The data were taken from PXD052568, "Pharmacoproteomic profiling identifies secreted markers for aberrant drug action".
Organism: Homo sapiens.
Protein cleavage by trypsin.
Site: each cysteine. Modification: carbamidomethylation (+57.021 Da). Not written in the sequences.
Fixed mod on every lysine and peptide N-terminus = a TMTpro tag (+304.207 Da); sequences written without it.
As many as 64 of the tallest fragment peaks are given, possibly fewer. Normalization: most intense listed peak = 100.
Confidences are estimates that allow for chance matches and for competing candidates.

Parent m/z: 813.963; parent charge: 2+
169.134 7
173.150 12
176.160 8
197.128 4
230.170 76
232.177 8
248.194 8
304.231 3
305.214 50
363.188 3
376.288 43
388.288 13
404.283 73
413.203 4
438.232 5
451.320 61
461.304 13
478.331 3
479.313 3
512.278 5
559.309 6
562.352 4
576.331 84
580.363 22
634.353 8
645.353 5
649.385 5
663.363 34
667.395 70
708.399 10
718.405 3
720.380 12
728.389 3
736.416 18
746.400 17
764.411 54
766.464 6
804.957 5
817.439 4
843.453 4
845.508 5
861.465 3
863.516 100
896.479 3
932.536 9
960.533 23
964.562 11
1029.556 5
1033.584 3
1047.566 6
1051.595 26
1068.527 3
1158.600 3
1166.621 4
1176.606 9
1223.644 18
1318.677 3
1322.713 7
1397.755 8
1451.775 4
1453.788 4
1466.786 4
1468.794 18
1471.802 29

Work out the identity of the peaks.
[(451.32, "y1"), (580.36, "y2"), (667.40, "y3"), (766.46, "y4"), (863.52, "y5"), (964.56, "y6"), (1051.60, "y7"), (1166.62, "y8"), (1223.64, "y9"), (404.28, "b1"), (461.30, "b2"), (576.33, "b3"), (663.36, "b4"), (764.41, "b5"), (861.47, "b6"), (960.53, "b7"), (1047.57, "b8"), (1176.61, "b9"), (562.35, "y2-18"), (649.39, "y3-18"), (845.51, "y5-18"), (1033.58, "y7-18"), (645.35, "b4-18"), (746.40, "b5-18"), (843.45, "b6-18"), (1029.56, "b8-18"), (1158.60, "b9-18"), (376.29, "a1"), (736.42, "a5"), (932.54, "a7"), (804.96, "p-18(2+)"), (169.13, "internal PV-28"), (197.13, "internal PV"), (413.20, "internal PVSE"), (305.21, "tag ion")]

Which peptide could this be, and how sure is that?
  VGDSTPVSEK, 0.99